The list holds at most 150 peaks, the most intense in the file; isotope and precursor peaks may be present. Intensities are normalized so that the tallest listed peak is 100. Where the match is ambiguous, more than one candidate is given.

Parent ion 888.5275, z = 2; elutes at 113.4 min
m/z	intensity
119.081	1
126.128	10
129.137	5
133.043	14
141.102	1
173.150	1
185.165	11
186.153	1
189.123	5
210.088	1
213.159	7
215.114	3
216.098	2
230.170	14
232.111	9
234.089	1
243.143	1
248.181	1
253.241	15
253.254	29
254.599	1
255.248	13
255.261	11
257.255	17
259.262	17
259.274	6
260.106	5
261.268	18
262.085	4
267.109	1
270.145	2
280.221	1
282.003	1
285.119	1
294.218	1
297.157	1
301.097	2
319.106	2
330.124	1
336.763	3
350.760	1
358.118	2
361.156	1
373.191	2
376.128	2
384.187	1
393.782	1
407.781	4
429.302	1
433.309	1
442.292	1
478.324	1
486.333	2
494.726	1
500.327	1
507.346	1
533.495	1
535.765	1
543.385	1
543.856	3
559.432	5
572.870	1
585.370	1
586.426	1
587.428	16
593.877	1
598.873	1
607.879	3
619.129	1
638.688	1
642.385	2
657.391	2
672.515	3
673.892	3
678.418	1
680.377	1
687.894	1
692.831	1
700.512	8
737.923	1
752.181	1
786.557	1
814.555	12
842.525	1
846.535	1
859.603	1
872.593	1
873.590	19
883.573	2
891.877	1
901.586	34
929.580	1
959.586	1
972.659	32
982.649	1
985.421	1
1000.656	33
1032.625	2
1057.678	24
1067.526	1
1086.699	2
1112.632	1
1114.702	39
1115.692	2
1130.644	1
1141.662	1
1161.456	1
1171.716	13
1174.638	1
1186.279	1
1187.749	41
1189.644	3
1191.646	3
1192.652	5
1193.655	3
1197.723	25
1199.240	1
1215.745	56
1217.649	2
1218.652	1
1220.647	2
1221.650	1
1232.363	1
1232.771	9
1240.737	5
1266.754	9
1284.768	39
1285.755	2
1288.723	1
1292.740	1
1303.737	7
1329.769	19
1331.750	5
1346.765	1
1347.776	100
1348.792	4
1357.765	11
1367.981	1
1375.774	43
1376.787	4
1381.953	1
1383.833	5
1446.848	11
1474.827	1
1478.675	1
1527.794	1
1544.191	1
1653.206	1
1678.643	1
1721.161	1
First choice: [TMT6plex]-K[TMT6plex]INSVGGTC[Carbamidomethyl]VLVA [near certain, 99%]
Elemental formula: C72[13C]8H140N18[15N]2O22S; Monoisotopic mass: 1775.0381 Da; Bond coverage: 11 of 12; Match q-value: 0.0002; Observed mass: 1775.040 Da
Fragment assignments:
- 189.123: y2 +VA
- 587.428: b1 +[TMT6plex]-K[TMT6plex]
- 700.512: b2 +I
- 814.555: b3 +N
- 901.586: b4 +S
- 1000.656: b5 +V
- 1057.678: b6 +G
- 1114.702: b7 +G
- 1215.745: b8 +T
- 1375.774: b9 +C[Carbamidomethyl]
- 737.923: b10^2 +V
- 883.573: b4-18
- 982.649: b5-18
- 1357.765: b9-18
- 559.432: a1
- 672.515: a2
- 786.557: a3
- 873.590: a4
- 972.659: a5
- 1086.699: a7
- 1187.749: a8
- 1347.776: a9
- 216.098: int(GGT)
- 301.097: int(GTC[Carbamidomethyl]-18)
- 319.106: int(GTC[Carbamidomethyl])
- 361.156: int(TC[Carbamidomethyl]V)
- 373.191: int(C[Carbamidomethyl]VL)
- 376.128: int(GGTC[Carbamidomethyl])
- 133.043: C(cam) immonium
- 230.170: whole tag
- 126.128: reporter
- 129.137: reporter
- 1376.787: b9 M+1

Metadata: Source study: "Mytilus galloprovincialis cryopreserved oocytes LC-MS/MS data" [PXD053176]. The origin of the sample is Mytilus galloprovincialis. Sample details: material: oocytes; multiplexed conditions: seawater control, DMSO 1.5 M, ethylene glycol 1.5 M, each cryoprotectant with flash freezing or monitored slow freezing; fraction: 7. Digestion protease: trypsin. The instrument in this experiment was LTQ Orbitrap Elite.